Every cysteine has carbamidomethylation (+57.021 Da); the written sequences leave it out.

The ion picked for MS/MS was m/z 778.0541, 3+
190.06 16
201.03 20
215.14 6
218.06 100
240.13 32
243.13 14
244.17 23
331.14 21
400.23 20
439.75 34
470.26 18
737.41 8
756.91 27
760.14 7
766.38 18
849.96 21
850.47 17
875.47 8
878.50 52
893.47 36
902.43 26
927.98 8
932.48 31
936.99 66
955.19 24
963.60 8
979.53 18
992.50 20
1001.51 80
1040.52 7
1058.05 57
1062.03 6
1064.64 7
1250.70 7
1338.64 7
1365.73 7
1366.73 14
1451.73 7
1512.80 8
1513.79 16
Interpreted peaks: 963.60 [y8], 1064.64 [y9 +T], 1250.70 [y11 +AD], 1365.73 [y12 +D], 1512.80 [y13 +F], 756.91 [y13^2+], 849.96 [y15^2+ +SV], 893.47 [y16^2+ +S], 936.99 [y17^2+ +S], 1001.51 [y18^2+ +E], 1058.05 [y19^2+ +I], 218.06 [b2 +GC], 331.14 [b3 +I], 927.98 [y17-H2O^2+], 992.50 [y18-H2O^2+], 190.06 [a2], 215.14 [TL internal], 243.13 [IE internal]
What it could be:
1) GCIESSSVFDADTLLYRGTLK	high
PTMs: only the fixed ones
Elemental formula: C101H162N26O35S
Error: -0.5 ppm
Matched intensity: 55%
Protein match: Zinc finger protein Rlf (RLF, Q13129)
Location: 1653-1673
Organism: Homo sapiens

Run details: Organism(s): Homo sapiens. Conditions of this sample: strain: U2OS; treatment: untreated; time: 0 h; extract: His10-SUMO-2 conjugate purification (denaturing). For digestion, trypsin was used. Fragmented by HCD.